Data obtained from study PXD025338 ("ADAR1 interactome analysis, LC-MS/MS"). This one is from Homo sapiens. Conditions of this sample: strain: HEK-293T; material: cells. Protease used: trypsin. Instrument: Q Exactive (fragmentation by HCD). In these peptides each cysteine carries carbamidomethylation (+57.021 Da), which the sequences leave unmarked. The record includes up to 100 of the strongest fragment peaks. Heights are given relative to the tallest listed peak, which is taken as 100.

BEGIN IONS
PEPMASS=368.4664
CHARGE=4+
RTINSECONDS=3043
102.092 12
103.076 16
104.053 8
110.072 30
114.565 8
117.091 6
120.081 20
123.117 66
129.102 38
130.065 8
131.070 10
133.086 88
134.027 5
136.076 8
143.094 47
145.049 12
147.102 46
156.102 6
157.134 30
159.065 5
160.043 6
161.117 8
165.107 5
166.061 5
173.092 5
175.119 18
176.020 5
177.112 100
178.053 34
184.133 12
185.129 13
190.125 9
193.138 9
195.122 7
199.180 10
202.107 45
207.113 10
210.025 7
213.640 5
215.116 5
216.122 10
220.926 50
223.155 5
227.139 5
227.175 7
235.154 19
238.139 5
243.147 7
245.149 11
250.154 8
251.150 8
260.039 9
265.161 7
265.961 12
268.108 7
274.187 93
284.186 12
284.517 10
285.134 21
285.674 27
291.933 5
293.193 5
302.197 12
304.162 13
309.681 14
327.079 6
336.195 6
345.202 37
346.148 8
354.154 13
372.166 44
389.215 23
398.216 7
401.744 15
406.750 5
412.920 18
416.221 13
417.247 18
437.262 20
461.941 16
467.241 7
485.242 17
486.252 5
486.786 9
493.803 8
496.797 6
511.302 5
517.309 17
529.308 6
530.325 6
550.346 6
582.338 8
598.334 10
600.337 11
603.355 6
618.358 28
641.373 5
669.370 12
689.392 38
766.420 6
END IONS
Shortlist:
1. SFHILAIATKDVR (confidence 0.99)
Molecular formula: C67H111N19O18 | Monoisotopic mass: 1469.8354 Da | Precursor mass error: +0.7 ppm | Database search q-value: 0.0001 | Taxon: Homo sapiens | Order not fixed by the main ion series: none
Peak assignments: imm. H = 110.072, imm. F = 120.081, y(1) = 175.119, a(2) = 207.113, y(4)-H2O^2 = 250.154, y(2) = 274.187, y(5)^2 = 309.681, y(6)-H2O^2 = 336.195, y(6)^2 = 345.202, b(3)-H2O = 354.154, b(3) = 372.166, y(3) = 389.215, FHI internal = 398.216, y(7)^2 = 401.744, y(11)^3 = 412.920, y(8)^2 = 437.262, y(12)^3 = 461.941, b(4)-H2O = 467.241, y(9)^2 = 493.803, FHIL internal = 511.302, y(4) = 517.309, y(10)^2 = 550.346, b(5) = 598.334, y(5) = 618.358, a(6) = 641.373, b(6) = 669.370, y(6) = 689.392